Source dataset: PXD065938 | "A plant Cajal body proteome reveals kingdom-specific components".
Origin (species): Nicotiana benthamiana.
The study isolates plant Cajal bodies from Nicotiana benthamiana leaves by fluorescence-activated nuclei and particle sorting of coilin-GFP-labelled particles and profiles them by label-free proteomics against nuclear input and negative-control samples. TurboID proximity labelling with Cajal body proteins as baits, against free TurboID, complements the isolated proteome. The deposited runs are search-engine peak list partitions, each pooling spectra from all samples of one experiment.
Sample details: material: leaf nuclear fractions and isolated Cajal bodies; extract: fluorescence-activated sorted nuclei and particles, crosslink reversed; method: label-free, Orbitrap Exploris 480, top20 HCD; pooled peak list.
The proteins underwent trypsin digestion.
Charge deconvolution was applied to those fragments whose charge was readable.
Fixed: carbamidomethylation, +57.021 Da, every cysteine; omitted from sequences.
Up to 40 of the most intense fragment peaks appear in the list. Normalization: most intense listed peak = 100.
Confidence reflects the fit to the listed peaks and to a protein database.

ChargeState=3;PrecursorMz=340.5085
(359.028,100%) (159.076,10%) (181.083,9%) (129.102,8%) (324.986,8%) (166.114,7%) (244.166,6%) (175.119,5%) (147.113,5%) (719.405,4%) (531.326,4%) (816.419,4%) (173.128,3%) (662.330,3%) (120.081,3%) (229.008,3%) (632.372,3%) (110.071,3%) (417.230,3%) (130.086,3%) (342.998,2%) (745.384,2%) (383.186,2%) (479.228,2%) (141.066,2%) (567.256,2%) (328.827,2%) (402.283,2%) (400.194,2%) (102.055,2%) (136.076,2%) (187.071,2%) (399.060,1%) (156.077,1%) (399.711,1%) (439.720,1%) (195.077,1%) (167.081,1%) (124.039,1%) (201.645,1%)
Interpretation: DANSTEVRK (secure, 99%)
Modified residues: none; Molecular formula: C40H70N14O17; Monoisotopic mass: 1018.5043 Da; Share of listed intensity explained: 22%; Cleavages seen: 6 of 8; Observed mass: 1018.504 Da; Residues the ladder does not order: D1-A2, V7-R8
Fragment annotation:
immonium E	102.06
y1-H2O	129.10
y1-NH3	130.09
y1	147.11
a2	159.08
b2	187.07
y3++	201.65
y3	402.28
y7++	417.23
y4	531.33
y5	632.37
y6	719.41
y7-NH3	816.42